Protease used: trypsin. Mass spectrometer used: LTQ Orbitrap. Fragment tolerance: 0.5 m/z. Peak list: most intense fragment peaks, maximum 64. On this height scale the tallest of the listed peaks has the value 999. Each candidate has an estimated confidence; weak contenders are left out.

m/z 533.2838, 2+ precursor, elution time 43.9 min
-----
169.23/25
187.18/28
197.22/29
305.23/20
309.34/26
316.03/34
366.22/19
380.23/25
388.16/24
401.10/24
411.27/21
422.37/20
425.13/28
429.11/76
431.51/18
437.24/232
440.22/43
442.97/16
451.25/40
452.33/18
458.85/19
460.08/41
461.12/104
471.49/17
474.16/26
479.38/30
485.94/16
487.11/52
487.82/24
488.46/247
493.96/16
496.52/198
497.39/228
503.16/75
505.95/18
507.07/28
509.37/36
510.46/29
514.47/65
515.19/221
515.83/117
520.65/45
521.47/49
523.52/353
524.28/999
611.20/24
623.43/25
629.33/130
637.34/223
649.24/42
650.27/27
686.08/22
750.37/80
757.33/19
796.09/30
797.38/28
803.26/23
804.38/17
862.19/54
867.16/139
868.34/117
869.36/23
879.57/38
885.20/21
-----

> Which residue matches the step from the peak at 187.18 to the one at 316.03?
The gap comes to 128.85. The residue that fits is glutamate (E), residue mass 129.04.

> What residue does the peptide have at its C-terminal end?
Arginine, written R.

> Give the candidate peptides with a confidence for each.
{"GEEILSGAQR[Label:13C(6)]": "99%"}

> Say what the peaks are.
187.18,b2+
316.03,b3+
380.23,y3+
401.10,a4+
411.27,b4-H2O+
429.11,b4+
437.24,y4+
440.22,y8++
611.20,b6-H2O+
629.33,b6+
637.34,y6+
750.37,y7+
757.33,b8+
879.57,y8+

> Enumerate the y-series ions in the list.
y3, y4, y6, y7 and y8.

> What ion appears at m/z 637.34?
The peak at m/z 637.34 is assigned to y6+, which represents the last 6 residues (LSGAQR), charge 1+.

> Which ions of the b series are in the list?
b2, b3, b4, b6 and b8.

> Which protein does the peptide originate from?
Aspartate--tRNA ligase, cytoplasmic (Dars1, Q922B2), residues 422 to 431.